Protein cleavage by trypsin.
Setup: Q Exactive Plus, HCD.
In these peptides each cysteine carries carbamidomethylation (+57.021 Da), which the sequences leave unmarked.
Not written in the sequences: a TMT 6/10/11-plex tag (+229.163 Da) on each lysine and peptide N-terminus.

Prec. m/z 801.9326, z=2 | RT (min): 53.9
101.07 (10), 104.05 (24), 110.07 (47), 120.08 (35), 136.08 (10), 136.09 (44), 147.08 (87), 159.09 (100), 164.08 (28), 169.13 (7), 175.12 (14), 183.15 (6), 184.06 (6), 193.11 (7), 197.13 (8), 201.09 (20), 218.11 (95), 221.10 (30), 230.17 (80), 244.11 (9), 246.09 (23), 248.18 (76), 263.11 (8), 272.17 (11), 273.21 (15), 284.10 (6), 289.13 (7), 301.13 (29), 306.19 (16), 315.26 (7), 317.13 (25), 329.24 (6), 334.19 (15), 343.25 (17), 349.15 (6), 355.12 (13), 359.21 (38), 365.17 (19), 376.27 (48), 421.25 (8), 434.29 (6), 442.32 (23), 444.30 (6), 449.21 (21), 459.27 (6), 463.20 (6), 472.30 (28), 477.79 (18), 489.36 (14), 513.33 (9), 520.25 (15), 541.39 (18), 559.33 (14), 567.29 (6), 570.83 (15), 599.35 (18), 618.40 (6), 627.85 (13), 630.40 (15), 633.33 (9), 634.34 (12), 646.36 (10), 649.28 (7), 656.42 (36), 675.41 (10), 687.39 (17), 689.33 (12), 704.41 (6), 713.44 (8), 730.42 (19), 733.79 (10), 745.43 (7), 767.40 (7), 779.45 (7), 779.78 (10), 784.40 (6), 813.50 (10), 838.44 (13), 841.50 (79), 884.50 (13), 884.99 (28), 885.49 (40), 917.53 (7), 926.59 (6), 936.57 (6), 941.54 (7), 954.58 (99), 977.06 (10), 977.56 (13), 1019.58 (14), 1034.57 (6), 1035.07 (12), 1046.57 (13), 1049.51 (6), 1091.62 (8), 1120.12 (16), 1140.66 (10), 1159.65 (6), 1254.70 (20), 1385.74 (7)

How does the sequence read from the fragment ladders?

Since the precursor at m/z 801.9326 has charge 2+, its neutral mass is 1601.851 Da.

Beginning at water plus a proton (19.018), read the y ions from the C-terminus:
y1 147.08: +128.06 = Q
y2 218.11: +71.03 = A
y3 349.15: +131.04 = M
y ion 463.20: +114.05 = maybe N, or G + G
y ion 649.28: +186.08 = W
From the last y ion up to MH+: 953.58 = an unread stretch

b ions in order from the N-terminus, measured from a proton (1.007):
b1 343.25: +342.24 = L/I with the terminal +229.16
b2 442.32: +99.07 = V
b3 541.39: +99.07 = V
b4 656.42: +115.03 = D
b5 713.44: +57.02 = G
b6 841.50: +128.06 = Q
b7 954.58: +113.08 = L/I
b8 1140.66: +186.08 = W
b ion 1254.70: +114.04 = maybe N, or G + G
b ion 1385.74: +131.04 = M
What is left from the last b ion to MH+ less water: 199.11 = possibly A + Q

The steps fix LVVDGQLW[gap 114.04]MAQ, where a mass stands for residues that they leave open. L = Leu or Ile.

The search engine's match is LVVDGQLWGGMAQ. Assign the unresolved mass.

GG weighs 114.043, for the gap of 114.04.
The peptide's calculated mass is 1601.844 Da.

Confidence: 99%
Ion assignments: y1 = 147.08 | y2 = 218.11 | y3 = 349.15 | y5 = 463.20 | y6 = 649.28 | b1 = 343.25 | b2 = 442.32 | b3 = 541.39 | b4 = 656.42 | b5 = 713.44 | b6 = 841.50 | b7 = 954.58 | b8 = 1140.66 | b10 = 1254.70 | b11 = 1385.74 | y2-NH3 = 201.09 | b7-H2O = 936.57 | a1 = 315.26 | a6 = 813.50 | a7 = 926.59 | internal GGM = 246.09 | internal WGG = 301.13 | internal GGMA = 317.13 | Q immonium = 101.07 | M immonium = 104.05 | W immonium = 159.09 | cleaved tag = 230.17